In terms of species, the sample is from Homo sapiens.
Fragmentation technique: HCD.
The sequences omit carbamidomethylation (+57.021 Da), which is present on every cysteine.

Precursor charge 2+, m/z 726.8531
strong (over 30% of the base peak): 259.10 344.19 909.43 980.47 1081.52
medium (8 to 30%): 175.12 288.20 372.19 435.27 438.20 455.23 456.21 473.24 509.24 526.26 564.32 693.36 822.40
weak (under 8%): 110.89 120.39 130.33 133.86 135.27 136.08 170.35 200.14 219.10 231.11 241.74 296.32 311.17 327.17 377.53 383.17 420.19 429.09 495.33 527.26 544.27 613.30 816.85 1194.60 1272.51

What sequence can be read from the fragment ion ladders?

The precursor at m/z 726.8531, charge 2+, has a neutral mass of 1451.692 Da.

From a start of water plus a proton (19.018), the y ions read from the C-terminal end:
y1 175.12: +156.10 = R
y2 288.20: +113.08 = L/I
y3 435.27: +147.07 = F
y4 564.32: +129.05 = E
y5 693.36: +129.04 = E
y6 822.40: +129.04 = E
y7 909.43: +87.03 = S
y8 980.47: +71.04 = A
y9 1081.52: +101.05 = T
y10 1194.60: +113.08 = L/I
Going from the last y ion to the whole peptide (MH+): 258.10 = a gap consistent with E + E

b series | from N-terminus | start H+ (1.007):
b? 259.10: +258.09 = a gap consistent with E + E
b? 372.19: +113.09 = L/I
b? 473.24: +101.05 = T
b? 544.27: +71.03 = A

Putting the steps together: [258.09 Da]LTASEEEFLR. This is not a full sequence. Read L as L or I.

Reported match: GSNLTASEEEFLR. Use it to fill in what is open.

258.09: GSN, 258.096 by calculation
Its calculated mass is 1451.689 Da, and the precursor gives 1451.692.

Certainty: 99%
Peak annotations: 175.12 -> y1+; 288.20 -> y2+; 435.27 -> y3+; 564.32 -> y4+; 693.36 -> y5+; 822.40 -> y6+; 909.43 -> y7+; 455.23 -> y7++; 980.47 -> y8+; 1081.52 -> y9+; 1194.60 -> y10+; 259.10 -> b3+; 372.19 -> b4+; 473.24 -> b5+; 544.27 -> b6+; 456.21 -> b5-NH3+; 526.26 -> b6-H2O+; 613.30 -> b7-H2O+; 231.11 -> a3+; 344.19 -> a4+